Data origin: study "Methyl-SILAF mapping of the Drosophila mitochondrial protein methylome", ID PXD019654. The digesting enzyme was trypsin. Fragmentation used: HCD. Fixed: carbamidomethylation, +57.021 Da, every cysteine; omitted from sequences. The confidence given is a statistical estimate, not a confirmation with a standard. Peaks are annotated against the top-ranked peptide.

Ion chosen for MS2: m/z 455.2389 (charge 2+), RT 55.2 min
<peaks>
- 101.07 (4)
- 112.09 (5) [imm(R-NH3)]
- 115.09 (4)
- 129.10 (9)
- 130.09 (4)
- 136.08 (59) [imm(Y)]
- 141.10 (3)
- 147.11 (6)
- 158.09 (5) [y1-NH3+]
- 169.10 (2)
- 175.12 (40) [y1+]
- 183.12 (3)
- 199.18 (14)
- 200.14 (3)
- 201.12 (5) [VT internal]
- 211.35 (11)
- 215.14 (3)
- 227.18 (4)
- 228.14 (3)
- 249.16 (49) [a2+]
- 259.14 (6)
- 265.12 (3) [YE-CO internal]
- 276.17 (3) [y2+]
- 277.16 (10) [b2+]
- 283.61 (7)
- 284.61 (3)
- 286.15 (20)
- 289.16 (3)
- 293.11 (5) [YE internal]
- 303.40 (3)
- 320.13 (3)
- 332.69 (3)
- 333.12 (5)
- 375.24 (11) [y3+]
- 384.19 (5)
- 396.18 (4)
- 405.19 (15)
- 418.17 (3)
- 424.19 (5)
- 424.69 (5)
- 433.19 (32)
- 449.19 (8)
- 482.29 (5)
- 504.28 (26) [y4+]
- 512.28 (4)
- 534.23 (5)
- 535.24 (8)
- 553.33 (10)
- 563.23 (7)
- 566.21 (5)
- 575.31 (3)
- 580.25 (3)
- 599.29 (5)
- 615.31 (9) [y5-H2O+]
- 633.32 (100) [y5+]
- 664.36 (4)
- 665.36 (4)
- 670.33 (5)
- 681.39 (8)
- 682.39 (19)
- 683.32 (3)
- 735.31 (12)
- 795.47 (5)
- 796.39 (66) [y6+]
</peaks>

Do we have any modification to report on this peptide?
No.

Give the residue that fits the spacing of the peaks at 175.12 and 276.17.
The spacing comes out at 101.05. That corresponds to threonine (T), residue mass 101.05.

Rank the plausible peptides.
IYEEVTR
Probability: 98%

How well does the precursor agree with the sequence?
That is an error of +3.2 ppm, since the calculated m/z is 455.2374.